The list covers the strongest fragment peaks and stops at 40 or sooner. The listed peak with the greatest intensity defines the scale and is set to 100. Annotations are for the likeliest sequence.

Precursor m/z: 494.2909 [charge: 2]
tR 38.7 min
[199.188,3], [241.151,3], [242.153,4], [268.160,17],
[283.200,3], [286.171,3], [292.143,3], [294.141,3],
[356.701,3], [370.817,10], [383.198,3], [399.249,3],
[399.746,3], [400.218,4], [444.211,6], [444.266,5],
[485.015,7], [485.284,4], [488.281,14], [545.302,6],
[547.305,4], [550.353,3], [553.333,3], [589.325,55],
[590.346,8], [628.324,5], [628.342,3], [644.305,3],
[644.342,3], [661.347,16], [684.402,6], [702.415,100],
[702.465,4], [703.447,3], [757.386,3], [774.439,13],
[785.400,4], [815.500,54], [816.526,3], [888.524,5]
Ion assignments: y4 (488.281) | y5 +T (589.325) | y6 +L (702.415) | y7 +L (815.500) | b3 +ATL (286.171) | y3-NH3 (400.218) | y6-H2O (684.402) | y7-H2O 2+ (399.249) | y7-NH3 2+ (399.746) | b6-H2O (553.333) | prec-H2O 2+ (485.284)
Putative IDs:
1. ATLLTALER - confident
PTMs: none
Calculated mass: 986.5760 Da
Matched intensity: 62%
Cleavages seen: 4 of 8
From protein: Lysine--tRNA ligase (lysS, B8GXH3)
Position in protein: 185-193
Precursor neutral mass: 986.567 Da

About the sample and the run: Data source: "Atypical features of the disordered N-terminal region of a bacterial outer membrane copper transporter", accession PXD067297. The biological material was derived from Caulobacter vibrioides NA1000. The sample: strain: NA1000; medium: PYE. Protein cleavage by trypsin. Mass spectrometer used: timsTOF Pro.